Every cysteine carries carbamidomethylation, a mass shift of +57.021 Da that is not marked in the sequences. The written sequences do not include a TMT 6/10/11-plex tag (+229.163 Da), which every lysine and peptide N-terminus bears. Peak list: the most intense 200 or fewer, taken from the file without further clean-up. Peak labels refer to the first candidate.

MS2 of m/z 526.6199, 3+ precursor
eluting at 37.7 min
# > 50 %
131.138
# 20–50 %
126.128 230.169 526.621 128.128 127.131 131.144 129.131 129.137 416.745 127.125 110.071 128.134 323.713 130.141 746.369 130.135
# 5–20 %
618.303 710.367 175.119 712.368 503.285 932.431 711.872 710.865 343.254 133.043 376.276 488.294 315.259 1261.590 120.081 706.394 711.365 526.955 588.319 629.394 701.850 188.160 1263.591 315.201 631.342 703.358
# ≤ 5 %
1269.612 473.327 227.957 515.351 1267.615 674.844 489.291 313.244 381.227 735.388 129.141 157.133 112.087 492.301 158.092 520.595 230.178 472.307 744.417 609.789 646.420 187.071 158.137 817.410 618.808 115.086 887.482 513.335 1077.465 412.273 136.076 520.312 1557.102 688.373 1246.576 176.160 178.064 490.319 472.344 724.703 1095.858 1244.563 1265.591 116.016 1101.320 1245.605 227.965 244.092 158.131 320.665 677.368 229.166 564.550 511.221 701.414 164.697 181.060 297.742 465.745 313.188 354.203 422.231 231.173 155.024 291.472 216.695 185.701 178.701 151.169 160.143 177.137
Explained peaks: R-17 immonium (112.087), tag reporter (126.128), tag reporter (127.125), tag reporter (127.131), tag reporter (128.128), tag reporter (128.134), tag reporter (129.131), tag reporter (129.137), tag reporter (129.141), tag reporter (130.135), tag reporter (130.141), tag reporter (131.138), tag reporter (131.144), C(cam) immonium (133.043), y1-17 (158.092), y1 (175.119), intact tag (230.169), intact tag iso1 (231.173), y3-17^2 (315.201), a1 (315.259), y3^2 (323.713), b1 (343.254), y4^2 (381.227), y5^2 (416.745), y6-17^2 (465.745), b2 (503.285), y2-17 (515.351), prec^3 (526.621), prec^3 iso1 (526.955), y8-17^2 (609.789), y8^2 (618.303), y8^2 iso1 (618.808), y3-17 (629.394), b3 (631.342), y3 (646.420), y4-17 (744.417), b4 (746.369), b5 (817.410), b6 (932.431)
Plausible peptides:
  ICQDADNKR: very strong, 99%
Modifications: only the fixed ones
Calculated mass: 1576.8397 Da
Error: -1.2 ppm
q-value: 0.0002
Protein match: Muscle-specific protein 300 kDa (Msp300, M9MRD1)
Protein positions: 1756-1764
Neutral mass: 1576.838 Da

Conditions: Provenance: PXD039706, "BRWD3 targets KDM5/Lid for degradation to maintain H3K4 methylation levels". The sample originates from Drosophila melanogaster. Experimental condition: material: embryos; time: 18-24 h after egg laying; extract: anti-HA immunoprecipitation; mixed conditions: BRWD3-HA IP and Oregon-R control IP, 3 replicates each. Protein digestion was performed with trypsin. Fragmentation: HCD; instrument: Orbitrap Fusion.